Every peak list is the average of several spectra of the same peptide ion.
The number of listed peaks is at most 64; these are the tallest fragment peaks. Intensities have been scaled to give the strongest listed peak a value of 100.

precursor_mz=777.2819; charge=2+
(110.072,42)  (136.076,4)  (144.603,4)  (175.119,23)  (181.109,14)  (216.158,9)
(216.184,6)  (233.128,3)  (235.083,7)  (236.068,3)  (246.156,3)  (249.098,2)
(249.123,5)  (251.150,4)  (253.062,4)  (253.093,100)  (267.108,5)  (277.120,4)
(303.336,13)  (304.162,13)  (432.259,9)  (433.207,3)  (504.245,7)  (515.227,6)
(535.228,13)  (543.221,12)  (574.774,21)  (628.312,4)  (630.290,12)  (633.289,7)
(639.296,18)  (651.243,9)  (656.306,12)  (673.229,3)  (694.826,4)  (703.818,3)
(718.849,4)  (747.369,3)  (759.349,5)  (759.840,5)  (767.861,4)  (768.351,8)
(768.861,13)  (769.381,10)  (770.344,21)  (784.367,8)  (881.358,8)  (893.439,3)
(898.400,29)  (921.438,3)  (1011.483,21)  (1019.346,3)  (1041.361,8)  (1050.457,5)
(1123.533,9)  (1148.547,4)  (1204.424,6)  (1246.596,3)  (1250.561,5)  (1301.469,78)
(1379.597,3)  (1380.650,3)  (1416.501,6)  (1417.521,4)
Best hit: HDPYC[Carbamidomethyl]C[Carbamidomethyl]ADNMDR (99%)
Modifications: carbamidomethylation on C5 and carbamidomethylation on C6
Monoisotopic mass: 1552.5493 Da
Intensity explained: 44%
Bonds covered: 7 of 11
Residues whose order the peaks leave open: C6-D8, N9-D11
Peak annotations: 253.093 -> b2; 1301.469 -> y10; 110.072 -> imm H; 175.119 -> y1; 535.228 -> y4; 651.243 -> y10^2; 1041.361 -> y8; 235.083 -> b2-18; 1204.424 -> y9; 1416.501 -> y11; 136.076 -> imm Y; 1417.521 -> y11 iso1; 1019.346 -> b8; 673.229 -> b5

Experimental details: Sample source (organism): Escherichia coli. For these spectra the fragmentation method was HCD.